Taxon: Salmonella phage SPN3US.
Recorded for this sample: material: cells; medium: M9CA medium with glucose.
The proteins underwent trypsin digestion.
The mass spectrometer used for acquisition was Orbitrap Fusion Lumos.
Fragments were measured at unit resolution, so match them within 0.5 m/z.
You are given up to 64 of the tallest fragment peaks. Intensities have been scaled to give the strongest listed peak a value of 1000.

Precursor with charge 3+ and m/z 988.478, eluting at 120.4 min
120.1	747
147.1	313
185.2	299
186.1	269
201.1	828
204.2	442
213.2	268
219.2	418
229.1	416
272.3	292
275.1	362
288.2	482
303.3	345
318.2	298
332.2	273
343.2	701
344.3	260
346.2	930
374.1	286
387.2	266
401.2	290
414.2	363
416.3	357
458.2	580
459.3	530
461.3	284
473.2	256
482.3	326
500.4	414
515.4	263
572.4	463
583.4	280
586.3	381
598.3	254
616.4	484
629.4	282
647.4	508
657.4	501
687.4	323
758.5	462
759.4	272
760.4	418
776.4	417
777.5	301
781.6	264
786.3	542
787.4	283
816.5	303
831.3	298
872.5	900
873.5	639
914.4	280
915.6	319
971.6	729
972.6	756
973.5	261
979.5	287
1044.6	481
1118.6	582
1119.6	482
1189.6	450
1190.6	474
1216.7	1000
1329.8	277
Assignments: 120.1 is immonium F | 147.1 is y1 | 204.2 is y2 | 275.1 is y3 | 343.2 is b4 | 346.2 is y4 | 458.2 is b5 | 459.3 is y5 | 572.4 is y6 | 586.3 is b6 | 629.4 is a7 | 657.4 is b7 | 687.4 is y7 | 758.5 is y8 | 759.4 is y8 13C | 781.6 is b14^2 | 786.3 is b8 | 787.4 is b8 13C | 831.3 is b15^2 or y16^2 | 873.5 is y9 | 972.6 is y10 | 973.5 is y10 13C | 1119.6 is y11 | 1189.6 is y22^2 | 1190.6 is y12
Interpretation: AVTADQAEWDTDEEVLAFVN[Deamidated]ADLIAAGK
Est. probability: 70%
Also possible: AVTADQAEWDTDEEVLAFVNADLIAAGK as its M+1 isotope, 5%; something else, 25%
Either deamidation, or the instrument picked a heavier isotope.